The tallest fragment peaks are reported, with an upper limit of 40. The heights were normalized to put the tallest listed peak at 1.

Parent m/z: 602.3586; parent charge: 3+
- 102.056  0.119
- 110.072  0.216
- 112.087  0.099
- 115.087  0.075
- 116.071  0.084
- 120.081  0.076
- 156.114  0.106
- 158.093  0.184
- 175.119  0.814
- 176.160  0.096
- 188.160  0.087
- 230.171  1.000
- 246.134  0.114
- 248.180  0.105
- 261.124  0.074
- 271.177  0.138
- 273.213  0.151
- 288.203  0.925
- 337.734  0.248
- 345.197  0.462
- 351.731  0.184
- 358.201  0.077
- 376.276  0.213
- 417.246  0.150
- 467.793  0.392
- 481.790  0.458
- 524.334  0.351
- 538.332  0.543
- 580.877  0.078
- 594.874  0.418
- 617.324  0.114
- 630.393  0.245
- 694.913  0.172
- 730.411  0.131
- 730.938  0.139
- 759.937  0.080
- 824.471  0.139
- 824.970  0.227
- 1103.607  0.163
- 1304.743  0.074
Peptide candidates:
#1 [TMT6plex]-DK[TMT6plex]PYILAEELR (very high)
Theoretical neutral mass: 1804.0500 Da | Mass error: +2.2 ppm | Explained intensity: 69% | Bonds covered: 9 of 10 | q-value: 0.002 | Source protein: Alpha-actinin-2 (Actn2, Q9JI91) | Protein positions: 841-851
Explained peaks: 175.119: y1 | 288.203: y2 | 417.246: y3 | 617.324: y5 | 730.411: y6 | 1103.607: y9 | 730.938: y10²⁺ | 345.197: b1 | 351.731: b2²⁺ | 481.790: b4²⁺ | 538.332: b5²⁺ | 594.874: b6²⁺ | 630.393: b7²⁺ | 694.913: b8²⁺ | 158.093: y1-NH3 | 271.177: y2-NH3 | 261.124: int PY | 102.056: immonium E | 112.087: immonium R-NH3 | 230.171: whole tag

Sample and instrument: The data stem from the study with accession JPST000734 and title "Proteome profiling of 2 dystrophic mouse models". The sample was taken from Mus musculus. Conditions of this sample: strain: C57BL/6 background; material: tibialis anterior muscle; health: mixed: healthy and Duchenne muscular dystrophy models; time: 16 weeks of age; multiplexed genotypes: wild type, mdx, mdx52 (3 mice each); fraction: IEF fraction 57. The proteins had been digested by trypsin. MS instrument: Q Exactive | fragmentation: HCD.